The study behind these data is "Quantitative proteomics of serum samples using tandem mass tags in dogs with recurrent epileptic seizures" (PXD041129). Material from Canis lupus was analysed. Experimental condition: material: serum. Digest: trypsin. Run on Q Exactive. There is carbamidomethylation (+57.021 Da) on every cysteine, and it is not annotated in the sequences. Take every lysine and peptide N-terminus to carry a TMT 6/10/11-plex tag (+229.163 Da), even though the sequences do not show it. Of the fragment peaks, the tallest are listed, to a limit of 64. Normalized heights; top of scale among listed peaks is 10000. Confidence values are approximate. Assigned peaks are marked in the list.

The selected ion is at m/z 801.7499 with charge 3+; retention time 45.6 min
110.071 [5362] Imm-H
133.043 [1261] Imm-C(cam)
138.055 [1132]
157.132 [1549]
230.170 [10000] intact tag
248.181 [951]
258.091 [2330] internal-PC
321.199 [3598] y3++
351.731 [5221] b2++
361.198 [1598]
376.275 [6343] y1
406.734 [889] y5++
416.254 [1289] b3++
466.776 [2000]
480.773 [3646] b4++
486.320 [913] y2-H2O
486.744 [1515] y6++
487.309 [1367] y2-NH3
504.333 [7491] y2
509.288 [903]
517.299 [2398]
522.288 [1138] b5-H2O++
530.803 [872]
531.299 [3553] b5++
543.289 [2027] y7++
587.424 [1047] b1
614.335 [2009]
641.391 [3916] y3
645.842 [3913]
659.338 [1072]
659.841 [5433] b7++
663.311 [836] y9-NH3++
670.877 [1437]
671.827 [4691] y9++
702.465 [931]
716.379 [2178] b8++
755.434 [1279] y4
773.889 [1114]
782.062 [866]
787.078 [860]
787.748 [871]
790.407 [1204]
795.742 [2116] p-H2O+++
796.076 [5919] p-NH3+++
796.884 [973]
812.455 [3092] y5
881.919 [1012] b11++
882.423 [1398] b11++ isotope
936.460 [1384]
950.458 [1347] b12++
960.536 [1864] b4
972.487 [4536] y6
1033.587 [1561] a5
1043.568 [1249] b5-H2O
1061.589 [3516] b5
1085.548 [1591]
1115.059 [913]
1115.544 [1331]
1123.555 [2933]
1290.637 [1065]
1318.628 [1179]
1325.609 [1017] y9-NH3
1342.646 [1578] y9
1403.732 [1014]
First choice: KN[+0.9840]EETPCICGNHQK, 99%
Modified residues: deamidation on N2 | Chemical formula: C92[13C]12H170N25[15N]3O32S2 | Explained intensity: 74% | Backbone bonds with an ion: 12 of 13 | Order not fixed by the main ion series: P6-C7